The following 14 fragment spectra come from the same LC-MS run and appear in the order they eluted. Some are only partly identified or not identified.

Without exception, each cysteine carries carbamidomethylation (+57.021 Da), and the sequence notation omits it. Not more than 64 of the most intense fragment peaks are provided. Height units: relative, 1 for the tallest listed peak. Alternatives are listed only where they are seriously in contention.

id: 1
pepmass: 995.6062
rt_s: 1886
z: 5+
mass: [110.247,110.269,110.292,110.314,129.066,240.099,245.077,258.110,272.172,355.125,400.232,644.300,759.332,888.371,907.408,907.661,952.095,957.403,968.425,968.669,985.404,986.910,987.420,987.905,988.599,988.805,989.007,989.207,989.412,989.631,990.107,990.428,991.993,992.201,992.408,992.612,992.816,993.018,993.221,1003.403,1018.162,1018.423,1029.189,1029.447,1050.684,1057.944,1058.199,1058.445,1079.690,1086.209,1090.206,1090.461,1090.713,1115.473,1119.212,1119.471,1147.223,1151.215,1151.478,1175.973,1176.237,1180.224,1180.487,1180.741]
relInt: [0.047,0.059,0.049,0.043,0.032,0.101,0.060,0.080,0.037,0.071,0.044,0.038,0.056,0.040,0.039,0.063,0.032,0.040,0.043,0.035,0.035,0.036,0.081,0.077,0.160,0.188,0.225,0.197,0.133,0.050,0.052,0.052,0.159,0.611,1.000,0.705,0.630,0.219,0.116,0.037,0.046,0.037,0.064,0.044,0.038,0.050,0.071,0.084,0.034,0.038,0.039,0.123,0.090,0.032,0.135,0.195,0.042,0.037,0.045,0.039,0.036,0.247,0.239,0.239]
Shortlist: no peptide assigned

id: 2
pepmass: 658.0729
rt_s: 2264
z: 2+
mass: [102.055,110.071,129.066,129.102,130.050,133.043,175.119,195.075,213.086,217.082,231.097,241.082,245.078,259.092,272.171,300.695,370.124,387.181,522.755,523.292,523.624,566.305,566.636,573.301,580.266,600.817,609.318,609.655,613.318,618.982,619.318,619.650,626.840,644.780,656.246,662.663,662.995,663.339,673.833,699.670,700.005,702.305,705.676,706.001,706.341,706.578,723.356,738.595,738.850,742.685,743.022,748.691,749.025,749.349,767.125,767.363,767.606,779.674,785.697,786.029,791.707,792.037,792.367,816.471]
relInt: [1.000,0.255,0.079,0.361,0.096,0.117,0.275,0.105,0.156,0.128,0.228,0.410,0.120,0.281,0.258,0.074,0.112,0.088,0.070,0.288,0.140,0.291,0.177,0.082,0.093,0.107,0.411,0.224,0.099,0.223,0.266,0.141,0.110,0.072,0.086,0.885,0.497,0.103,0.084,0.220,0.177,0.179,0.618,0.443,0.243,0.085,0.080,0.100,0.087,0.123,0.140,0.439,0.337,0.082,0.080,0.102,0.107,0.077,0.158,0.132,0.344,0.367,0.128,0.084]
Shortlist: not identified

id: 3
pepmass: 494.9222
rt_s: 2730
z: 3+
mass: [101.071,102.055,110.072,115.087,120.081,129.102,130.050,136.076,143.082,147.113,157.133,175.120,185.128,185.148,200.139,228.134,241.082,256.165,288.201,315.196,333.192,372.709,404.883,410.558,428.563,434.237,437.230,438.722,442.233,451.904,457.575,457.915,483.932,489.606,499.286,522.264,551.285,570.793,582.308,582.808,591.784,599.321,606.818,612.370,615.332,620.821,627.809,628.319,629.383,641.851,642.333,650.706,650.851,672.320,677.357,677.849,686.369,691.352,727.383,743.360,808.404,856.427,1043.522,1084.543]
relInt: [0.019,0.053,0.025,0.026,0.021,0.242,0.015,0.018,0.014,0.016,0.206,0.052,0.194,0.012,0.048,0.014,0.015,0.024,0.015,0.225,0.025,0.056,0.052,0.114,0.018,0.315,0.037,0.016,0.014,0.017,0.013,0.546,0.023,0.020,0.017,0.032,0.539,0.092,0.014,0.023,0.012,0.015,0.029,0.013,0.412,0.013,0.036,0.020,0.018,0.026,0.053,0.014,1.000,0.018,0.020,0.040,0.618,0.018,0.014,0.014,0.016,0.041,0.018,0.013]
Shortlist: no confident match

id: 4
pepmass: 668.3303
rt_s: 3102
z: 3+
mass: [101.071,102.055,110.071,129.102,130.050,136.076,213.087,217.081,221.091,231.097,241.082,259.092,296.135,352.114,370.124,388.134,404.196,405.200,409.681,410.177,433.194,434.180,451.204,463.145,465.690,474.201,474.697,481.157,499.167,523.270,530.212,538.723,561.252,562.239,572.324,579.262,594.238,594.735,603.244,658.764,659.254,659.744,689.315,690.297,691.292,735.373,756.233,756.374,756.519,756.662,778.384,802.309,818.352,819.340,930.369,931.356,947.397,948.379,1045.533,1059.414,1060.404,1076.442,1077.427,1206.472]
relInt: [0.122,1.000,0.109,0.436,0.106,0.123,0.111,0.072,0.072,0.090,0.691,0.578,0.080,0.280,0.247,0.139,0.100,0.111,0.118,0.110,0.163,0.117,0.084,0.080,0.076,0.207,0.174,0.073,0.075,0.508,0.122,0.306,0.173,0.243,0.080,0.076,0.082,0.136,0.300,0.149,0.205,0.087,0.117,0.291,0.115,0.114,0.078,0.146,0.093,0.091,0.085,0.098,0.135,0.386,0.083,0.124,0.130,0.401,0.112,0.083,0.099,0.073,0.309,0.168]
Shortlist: no reliable match

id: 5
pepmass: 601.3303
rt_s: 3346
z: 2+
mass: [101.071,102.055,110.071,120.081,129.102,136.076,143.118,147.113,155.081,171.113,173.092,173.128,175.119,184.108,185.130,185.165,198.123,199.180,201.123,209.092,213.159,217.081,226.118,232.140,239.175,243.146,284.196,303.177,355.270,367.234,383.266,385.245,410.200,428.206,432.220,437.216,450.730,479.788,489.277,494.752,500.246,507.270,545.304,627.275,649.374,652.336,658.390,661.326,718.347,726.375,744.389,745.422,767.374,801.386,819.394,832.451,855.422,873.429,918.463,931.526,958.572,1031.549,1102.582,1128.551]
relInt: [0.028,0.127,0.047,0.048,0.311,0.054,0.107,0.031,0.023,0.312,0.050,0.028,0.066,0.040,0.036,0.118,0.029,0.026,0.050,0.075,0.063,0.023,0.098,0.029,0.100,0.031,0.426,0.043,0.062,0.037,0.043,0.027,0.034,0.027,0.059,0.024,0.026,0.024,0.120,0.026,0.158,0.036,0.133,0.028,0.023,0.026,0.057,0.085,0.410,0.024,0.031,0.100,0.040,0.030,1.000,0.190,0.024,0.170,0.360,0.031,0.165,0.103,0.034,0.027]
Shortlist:
- VALVTGGDSGIGR, 0.99
Chemical formula: C50H88N16O18
Error: -0.2 ppm
Labelled peaks:
mz,ion
819.39,y9
284.20,b3
718.35,y8
918.46,y10
171.11,b2
489.28,y5
185.17,internal LV-CO
143.12,a2
1031.55,y11
661.33,y7
175.12,y1
213.16,internal LV
355.27,a4
201.12,internal VT
383.27,b4
185.13,internal AL
507.27,y11-H2O++
1102.58,y12
410.20,y9++
801.39,y9-H2O
232.14,y2
173.13,internal VT-CO
385.25,internal ALVT
450.73,y10-H2O++

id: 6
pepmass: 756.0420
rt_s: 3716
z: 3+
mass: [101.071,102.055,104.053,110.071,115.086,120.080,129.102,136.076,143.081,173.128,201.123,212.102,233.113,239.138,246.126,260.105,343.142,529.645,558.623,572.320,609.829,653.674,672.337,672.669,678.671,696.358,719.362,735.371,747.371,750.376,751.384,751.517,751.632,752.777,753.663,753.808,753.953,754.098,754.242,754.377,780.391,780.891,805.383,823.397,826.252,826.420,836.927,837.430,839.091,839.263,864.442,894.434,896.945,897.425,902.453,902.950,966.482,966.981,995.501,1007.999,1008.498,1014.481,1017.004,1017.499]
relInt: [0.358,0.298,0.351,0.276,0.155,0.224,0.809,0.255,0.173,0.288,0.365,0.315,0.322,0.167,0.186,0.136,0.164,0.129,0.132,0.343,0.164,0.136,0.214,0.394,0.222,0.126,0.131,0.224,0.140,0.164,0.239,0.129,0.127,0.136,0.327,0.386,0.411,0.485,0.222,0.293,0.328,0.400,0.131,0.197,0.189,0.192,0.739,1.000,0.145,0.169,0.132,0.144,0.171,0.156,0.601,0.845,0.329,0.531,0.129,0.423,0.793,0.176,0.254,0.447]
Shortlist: unidentified

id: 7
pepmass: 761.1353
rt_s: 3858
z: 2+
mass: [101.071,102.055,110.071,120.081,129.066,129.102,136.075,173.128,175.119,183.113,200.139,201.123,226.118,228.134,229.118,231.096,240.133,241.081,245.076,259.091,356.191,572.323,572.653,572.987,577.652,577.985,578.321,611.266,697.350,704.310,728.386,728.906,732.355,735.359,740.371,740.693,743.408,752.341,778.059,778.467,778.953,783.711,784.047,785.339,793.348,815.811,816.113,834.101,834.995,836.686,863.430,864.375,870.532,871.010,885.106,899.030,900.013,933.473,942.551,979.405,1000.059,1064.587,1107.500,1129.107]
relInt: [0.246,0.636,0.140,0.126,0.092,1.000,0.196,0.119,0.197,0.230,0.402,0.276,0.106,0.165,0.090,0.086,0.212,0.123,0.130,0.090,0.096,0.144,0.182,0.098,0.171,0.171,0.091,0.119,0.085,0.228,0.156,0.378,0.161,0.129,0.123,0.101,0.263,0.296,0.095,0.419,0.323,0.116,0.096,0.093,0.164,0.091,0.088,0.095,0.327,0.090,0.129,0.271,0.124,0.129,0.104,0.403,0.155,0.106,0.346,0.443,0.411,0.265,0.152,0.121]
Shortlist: unidentified

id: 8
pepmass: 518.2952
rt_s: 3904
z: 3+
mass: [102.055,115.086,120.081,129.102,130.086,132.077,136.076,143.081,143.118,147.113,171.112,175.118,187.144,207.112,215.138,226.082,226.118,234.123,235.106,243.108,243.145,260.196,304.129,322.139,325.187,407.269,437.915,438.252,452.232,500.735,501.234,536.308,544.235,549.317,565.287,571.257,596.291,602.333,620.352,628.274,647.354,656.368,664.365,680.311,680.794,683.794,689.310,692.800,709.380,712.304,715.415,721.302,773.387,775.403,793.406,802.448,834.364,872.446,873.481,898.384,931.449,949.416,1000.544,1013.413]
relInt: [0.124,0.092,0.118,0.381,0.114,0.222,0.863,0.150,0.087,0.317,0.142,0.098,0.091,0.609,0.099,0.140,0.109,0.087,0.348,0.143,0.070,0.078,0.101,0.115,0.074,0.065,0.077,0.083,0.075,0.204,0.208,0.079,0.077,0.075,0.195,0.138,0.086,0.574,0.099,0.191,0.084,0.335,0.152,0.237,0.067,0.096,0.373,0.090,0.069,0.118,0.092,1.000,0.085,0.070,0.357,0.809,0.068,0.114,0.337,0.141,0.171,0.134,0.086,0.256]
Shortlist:
- AAVPTIKYLTGYGAK, 0.90
Chemical formula: C73H117N17O20
Error: -1.5 ppm
Labelled peaks:
mz,ion
136.08,immonium Y
129.10,y1-H2O
656.37,y12++
147.11,y1
143.08,b2
130.09,y1-NH3
872.45,y8
115.09,a2
1000.54,y9
438.25,y12+++ isotope
437.92,y12+++
549.32,b11-H2O++
709.38,y7
Likely also present: IGENKDAM(+15.99)DGWFR/3 at m/z 518.90, with b2 171.11, y1 175.12, y4 565.29, y5 680.31, y7 898.38, y8 1013.41

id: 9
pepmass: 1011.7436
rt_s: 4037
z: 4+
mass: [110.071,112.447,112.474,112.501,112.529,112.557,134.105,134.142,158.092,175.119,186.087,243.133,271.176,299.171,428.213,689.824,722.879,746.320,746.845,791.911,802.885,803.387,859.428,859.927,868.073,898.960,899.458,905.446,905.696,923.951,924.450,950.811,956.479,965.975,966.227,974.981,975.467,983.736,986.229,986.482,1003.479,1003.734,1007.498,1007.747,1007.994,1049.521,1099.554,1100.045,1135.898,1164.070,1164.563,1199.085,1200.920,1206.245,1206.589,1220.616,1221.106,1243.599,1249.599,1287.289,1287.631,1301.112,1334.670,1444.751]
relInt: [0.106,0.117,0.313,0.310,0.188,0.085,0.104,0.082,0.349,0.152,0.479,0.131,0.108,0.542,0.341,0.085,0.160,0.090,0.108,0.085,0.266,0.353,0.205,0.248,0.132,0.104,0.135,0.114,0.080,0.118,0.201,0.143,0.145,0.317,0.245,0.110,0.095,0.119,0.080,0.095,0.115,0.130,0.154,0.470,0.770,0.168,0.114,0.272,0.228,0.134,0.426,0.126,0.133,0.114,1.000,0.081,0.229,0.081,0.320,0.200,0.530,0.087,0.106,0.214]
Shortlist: no reliable match

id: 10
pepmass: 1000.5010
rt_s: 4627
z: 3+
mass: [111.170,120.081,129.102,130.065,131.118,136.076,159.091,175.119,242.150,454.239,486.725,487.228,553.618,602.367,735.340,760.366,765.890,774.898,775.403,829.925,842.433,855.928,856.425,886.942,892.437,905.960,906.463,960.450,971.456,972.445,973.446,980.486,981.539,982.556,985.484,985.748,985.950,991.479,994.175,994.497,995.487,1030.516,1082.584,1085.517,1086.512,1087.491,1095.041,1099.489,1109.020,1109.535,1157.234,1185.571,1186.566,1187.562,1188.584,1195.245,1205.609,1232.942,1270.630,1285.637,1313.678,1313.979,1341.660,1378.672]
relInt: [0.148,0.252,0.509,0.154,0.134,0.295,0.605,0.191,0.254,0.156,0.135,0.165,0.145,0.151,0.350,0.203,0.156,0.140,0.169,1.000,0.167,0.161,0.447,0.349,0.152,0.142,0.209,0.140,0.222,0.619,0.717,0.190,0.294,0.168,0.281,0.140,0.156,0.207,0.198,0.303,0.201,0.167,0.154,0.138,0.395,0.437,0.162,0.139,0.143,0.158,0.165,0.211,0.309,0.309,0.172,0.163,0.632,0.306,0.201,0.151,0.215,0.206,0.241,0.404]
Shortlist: no peptide assigned

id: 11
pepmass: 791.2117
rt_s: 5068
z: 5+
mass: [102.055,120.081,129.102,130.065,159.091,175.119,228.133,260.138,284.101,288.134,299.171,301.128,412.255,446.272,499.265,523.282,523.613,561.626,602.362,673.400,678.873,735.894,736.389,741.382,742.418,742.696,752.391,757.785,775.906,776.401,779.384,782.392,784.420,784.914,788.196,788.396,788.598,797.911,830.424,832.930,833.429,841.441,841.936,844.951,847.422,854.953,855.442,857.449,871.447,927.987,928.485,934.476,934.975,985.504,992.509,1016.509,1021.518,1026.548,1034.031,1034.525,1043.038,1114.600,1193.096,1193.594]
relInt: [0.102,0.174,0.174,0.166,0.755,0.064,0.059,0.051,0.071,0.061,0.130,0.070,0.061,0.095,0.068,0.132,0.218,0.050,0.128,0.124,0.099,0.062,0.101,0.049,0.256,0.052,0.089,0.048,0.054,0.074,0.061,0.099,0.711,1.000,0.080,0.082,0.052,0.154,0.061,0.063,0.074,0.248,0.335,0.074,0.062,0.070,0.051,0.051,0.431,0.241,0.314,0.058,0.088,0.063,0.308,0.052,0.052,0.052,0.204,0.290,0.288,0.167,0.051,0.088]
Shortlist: unassigned

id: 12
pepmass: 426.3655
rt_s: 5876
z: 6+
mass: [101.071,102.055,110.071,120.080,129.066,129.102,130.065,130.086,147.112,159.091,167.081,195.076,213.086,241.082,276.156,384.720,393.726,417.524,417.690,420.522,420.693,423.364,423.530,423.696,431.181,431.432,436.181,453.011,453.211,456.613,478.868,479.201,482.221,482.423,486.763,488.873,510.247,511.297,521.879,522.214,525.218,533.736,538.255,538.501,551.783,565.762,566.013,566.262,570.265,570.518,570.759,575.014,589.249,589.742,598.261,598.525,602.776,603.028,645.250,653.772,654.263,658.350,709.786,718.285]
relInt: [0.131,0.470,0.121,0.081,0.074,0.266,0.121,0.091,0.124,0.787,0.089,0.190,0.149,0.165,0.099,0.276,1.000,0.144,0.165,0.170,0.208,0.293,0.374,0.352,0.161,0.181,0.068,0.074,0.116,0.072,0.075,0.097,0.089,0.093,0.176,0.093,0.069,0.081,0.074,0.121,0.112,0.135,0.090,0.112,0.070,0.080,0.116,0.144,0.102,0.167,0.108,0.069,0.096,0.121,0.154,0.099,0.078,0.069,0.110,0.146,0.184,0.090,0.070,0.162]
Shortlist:
- QEEEHEQREEQEWPRKEEK, 0.90
Chemical formula: C106H161N33O41
Error: -1.3 ppm
Labelled peaks:
mz,ion
393.73,y6++
159.09,immonium W
102.06,immonium E
423.53,prec-NH3^6
423.70,prec-NH3^6 isotope
423.36,prec-H2O^6
384.72,y6-H2O++
129.10,y1-H2O
654.26,b10-NH3++
486.76,y7++
241.08,b2-NH3
718.29,b11-NH3++
598.26,b9++
653.77,b10-H2O++
533.74,b8++
101.07,a1
147.11,y1
589.74,b9-NH3++
110.07,immonium H
525.22,b8-NH3++
276.16,y2
589.25,b9-H2O++
130.09,y1-NH3
511.30,internal PRKE

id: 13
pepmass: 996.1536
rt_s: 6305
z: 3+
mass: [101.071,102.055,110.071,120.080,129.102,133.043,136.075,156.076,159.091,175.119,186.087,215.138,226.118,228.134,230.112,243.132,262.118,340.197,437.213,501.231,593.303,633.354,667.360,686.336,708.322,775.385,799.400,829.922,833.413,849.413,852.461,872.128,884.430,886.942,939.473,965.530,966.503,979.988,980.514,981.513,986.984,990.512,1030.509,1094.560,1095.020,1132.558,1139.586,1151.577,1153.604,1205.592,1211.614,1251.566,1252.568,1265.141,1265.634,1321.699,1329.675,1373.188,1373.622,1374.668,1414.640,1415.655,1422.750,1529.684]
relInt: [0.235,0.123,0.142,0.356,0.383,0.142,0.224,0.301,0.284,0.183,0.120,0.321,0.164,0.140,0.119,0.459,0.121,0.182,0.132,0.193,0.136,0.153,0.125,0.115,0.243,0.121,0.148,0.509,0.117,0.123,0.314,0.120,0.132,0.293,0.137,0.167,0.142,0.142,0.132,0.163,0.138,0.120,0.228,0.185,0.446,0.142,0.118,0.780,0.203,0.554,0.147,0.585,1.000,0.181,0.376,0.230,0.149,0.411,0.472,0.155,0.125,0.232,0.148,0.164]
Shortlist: no reliable match

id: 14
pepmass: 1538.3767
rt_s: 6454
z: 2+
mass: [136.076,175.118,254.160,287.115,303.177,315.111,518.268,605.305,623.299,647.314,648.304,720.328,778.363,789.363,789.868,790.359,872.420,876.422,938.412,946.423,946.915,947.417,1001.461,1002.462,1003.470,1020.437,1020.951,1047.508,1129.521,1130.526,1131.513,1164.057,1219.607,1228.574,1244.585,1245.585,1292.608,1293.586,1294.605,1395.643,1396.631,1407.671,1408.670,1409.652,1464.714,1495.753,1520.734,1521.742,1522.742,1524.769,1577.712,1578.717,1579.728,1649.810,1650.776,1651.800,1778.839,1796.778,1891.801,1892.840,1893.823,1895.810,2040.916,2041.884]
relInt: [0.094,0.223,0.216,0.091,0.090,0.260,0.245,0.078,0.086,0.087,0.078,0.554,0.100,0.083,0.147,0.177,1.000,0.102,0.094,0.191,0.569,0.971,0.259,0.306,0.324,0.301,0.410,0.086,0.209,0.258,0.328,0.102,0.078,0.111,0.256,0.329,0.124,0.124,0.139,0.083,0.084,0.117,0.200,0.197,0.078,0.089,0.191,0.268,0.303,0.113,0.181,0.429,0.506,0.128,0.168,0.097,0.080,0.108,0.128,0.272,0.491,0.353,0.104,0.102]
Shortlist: unassigned

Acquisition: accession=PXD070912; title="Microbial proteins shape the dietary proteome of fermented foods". Experimental condition: material: tempeh; extract: SDS lysate, S-Trap tryptic peptides. The peptides result from digestion with trypsin. Acquisition details: instrument Orbitrap Exploris 480, fragmentation HCD.